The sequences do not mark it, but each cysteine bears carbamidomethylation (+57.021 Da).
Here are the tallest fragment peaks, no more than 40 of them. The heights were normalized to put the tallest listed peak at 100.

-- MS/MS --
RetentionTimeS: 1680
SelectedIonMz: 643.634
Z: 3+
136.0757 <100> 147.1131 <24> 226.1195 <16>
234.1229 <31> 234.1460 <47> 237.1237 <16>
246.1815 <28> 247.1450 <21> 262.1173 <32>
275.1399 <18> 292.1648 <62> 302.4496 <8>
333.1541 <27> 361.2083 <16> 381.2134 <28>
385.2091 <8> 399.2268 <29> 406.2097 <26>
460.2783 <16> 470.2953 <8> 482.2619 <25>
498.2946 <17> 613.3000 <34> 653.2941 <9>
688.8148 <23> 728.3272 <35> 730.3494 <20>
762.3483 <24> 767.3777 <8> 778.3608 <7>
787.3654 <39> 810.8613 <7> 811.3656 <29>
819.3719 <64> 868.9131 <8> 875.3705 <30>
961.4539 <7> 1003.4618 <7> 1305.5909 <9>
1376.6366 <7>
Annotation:
147.1131 → y1
234.1460 → y2
381.2134 → y3
482.2619 → y4
613.3000 → y5
728.3272 → y6
875.3705 → y7
1003.4618 → y8
1305.5909 → y11
653.2941 → y11^2
1376.6366 → y12
688.8148 → y12^2
762.3483 → y13^2
819.3719 → y14^2
292.1648 → b2
406.2097 → b3
811.3656 → y7-CH4SO
730.3494 → y13-CH4SO^2
810.8613 → y14-NH3^2
275.1399 → b2-NH3
234.1229 → int(NF-CO)
262.1173 → int(NF)
333.1541 → int(NFA)
136.0757 → imm(Y)
Best match: YKNFATSNKM[Oxidation]DMTFSK - 98%
Modified residues: oxidation on M10 | Chemical formula: C84H129N21O27S2 | Theoretical neutral mass: 1927.8808 Da | Matched intensity: 74% | Bond coverage: 12 of 15 | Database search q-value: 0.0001 | Source protein: Apolipoprotein B-100 (APOB, P04114) | Location: 1578-1593 | Protein's organism: Homo sapiens | Neutral mass: 1927.880 Da | Order not shown by the fragments: Y1-K2, T6-N8

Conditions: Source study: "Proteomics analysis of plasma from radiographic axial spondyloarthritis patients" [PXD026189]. Sample organism: Homo sapiens. Sample conditions: material: depleted plasma; treatment: adalimumab; clinical group: axial spondyloarthritis, non-responder. The digesting enzyme was trypsin. Instrument | Q Exactive HF.